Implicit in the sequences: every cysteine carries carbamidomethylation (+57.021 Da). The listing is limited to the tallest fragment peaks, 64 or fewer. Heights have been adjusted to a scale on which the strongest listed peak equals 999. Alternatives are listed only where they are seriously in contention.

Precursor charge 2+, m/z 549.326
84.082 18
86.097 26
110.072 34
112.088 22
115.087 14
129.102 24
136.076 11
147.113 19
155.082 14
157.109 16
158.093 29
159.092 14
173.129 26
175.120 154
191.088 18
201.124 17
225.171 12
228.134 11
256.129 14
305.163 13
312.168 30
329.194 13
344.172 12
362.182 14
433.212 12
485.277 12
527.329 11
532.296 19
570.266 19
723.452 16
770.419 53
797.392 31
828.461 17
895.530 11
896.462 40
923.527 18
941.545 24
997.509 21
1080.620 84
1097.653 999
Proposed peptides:
1. RLVASPVAER (high)
Modifications: none
Formula: C47H84N16O14
Calculated mass: 1096.6353 Da
Explained intensity: 17%
Cleavages seen: 5 of 9
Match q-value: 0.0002
Stretches of unproven order: V3-S5, P6-V7, A8-E9
Peak assignments:
mz,ion
175.120,y1+
828.461,y8+
941.545,y9+
527.329,b5+
723.452,b7+
923.527,b9+
157.109,y1-H2O+
158.093,y1-NH3+
86.097,imm(L/I)
112.088,imm(R-NH3)

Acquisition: The material is from Streptomyces rimosus subsp. rimosus. Recorded for this sample: material: cells. enzyme=trypsin. The spectra were recorded on Q Exactive HF. Fragments with a clear isotope pattern were recalculated as singly charged ions.